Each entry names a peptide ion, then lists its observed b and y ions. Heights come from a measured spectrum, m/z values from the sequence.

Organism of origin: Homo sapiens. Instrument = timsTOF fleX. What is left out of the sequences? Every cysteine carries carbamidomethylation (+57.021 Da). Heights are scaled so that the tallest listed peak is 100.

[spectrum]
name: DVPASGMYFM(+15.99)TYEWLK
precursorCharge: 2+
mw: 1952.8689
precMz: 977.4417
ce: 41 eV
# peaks
658.29 (45) = b7
839.43 (81) = y6
968.42 (100) = b9
986.47 (82) = y7
1115.45 (64) = b10
1133.53 (29) = y8
1427.64 (44) = y10

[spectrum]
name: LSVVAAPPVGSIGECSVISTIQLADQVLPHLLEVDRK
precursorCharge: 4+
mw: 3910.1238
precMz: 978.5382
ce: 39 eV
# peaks
937.53 (78) = y16²⁺
978.56 (15) = b11
1044.59 (72) = y18²⁺
1088.11 (100) = y19²⁺
1148.67 (78) = b13

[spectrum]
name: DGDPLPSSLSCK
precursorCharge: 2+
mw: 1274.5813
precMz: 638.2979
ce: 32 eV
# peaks
595.27 (100) = b6
778.38 (59) = y7
891.46 (64) = y8
969.45 (50) = b10
988.51 (82) = y9
1129.48 (21) = b11

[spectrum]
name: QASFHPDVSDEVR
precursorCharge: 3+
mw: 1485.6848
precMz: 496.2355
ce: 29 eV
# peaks
410.20 (31) = y7²⁺
518.26 (95) = y4
783.34 (13) = b7
819.38 (14) = y7
916.44 (100) = y8
1053.50 (23) = y9

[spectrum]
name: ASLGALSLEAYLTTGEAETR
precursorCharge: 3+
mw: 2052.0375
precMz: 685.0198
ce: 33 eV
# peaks
727.36 (35) = y13²⁺
763.36 (41) = y7
864.41 (17) = y8
913.50 (17) = b10
947.99 (36) = y18²⁺
977.49 (99) = y9
1076.56 (100) = b11
1140.55 (51) = y10

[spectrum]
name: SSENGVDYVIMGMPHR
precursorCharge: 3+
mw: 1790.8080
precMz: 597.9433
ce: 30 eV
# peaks
687.84 (100) = y12²⁺
809.36 (59) = b15²⁺
852.34 (46) = b8
940.49 (49) = y8
951.41 (20) = b9
1064.49 (73) = b10
1103.55 (28) = y9
1218.58 (39) = y10

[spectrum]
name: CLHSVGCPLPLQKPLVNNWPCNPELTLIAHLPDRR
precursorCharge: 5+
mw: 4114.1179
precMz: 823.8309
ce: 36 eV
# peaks
597.28 (14) = b5
794.41 (8) = b14²⁺
814.33 (22) = b7
900.49 (44) = b16²⁺
902.98 (39) = y15²⁺
911.39 (12) = b8
951.50 (100) = y16²⁺
957.51 (23) = b17²⁺
1014.53 (38) = b18²⁺
1024.47 (30) = b9
1044.54 (26) = y17²⁺
1107.57 (27) = b19²⁺
1158.59 (14) = y19²⁺
1191.70 (6) = y10

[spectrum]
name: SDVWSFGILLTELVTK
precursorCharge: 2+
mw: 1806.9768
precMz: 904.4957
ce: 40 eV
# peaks
722.31 (37) = b6
892.42 (80) = b8
916.57 (34) = y8
1005.50 (63) = b9
1029.66 (76) = y9
1086.68 (100) = y10
1118.59 (37) = b10
1233.75 (79) = y11

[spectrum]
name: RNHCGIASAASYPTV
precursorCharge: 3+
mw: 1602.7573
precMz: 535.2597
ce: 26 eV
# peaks
566.28 (100) = y5
795.39 (63) = y8
896.42 (75) = b8
967.45 (42) = b9
1038.49 (38) = b10

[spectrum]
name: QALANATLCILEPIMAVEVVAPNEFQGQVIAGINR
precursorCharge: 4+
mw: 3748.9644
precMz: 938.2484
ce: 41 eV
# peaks
569.30 (100) = b6
807.42 (98) = y15²⁺
906.49 (72) = y17²⁺
927.54 (38) = y9
943.47 (47) = b9
971.01 (83) = y18²⁺
1020.55 (67) = y19²⁺
1055.60 (48) = y10
1056.55 (70) = b10
1121.59 (72) = y21²⁺
1169.63 (38) = b11
1226.65 (69) = y23²⁺
1298.68 (19) = b12

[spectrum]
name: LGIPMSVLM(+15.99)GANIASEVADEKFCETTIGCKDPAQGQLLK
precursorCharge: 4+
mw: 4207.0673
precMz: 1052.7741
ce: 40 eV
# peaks
811.47 (39) = b8
958.51 (48) = b9
1015.53 (13) = b10
1033.51 (100) = y18²⁺
1086.57 (45) = b11

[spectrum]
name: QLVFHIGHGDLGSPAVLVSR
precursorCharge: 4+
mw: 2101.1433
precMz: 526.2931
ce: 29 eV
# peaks
573.37 (65) = y5
644.41 (100) = y6
885.52 (47) = y9
932.51 (43) = b8
1104.56 (86) = b10
1113.63 (27) = y11

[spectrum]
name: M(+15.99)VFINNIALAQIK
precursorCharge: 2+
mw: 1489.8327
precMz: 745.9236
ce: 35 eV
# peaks
756.50 (22) = y7
848.43 (98) = b7
870.54 (76) = y8
919.47 (47) = b8
984.58 (100) = y9
1032.55 (29) = b9
1097.67 (22) = y10